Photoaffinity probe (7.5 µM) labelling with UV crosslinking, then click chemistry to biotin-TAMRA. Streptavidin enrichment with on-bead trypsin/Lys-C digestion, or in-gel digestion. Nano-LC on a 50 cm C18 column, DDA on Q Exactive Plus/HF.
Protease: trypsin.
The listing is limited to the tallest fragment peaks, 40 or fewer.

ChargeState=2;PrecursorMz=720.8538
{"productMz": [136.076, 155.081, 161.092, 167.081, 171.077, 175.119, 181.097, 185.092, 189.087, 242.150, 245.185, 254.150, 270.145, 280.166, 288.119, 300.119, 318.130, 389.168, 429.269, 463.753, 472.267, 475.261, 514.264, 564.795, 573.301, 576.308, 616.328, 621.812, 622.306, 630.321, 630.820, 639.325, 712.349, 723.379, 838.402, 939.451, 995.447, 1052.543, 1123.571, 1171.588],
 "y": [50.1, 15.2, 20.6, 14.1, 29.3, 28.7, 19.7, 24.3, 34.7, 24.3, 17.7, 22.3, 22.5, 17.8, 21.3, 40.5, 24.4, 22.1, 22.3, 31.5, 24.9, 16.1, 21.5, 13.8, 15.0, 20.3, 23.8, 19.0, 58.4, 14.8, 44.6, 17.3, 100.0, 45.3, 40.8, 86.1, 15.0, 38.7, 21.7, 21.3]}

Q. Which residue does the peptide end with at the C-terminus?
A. R, that is, arginine.

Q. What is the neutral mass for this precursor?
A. 1439.693 Da, calculated as (m/z − 1.00728) × 2.

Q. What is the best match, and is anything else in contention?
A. TSEALTDFTTAQR, almost certain, 99%

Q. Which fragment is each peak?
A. 939.451 = y8 | 723.379 = y6 | 838.402 = y7 | 300.119 = b3-H2O | 1052.543 = y9 | 189.087 = b2 | 171.077 = b2-H2O | 175.119 = y1 | 318.130 = b3 | 389.168 = b4 | 1123.571 = y10 | 288.119 = internal-SEA | 161.092 = a2 | 576.308 = y5 | 475.261 = y4

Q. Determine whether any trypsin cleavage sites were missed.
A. No missed sites.

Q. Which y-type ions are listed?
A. y1, y4, y5, y6, y7, y8, y9 and y10.

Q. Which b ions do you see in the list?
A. b2, b3 and b4.

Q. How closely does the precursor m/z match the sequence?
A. Theoretical m/z 720.8519; mass error +2.6 ppm.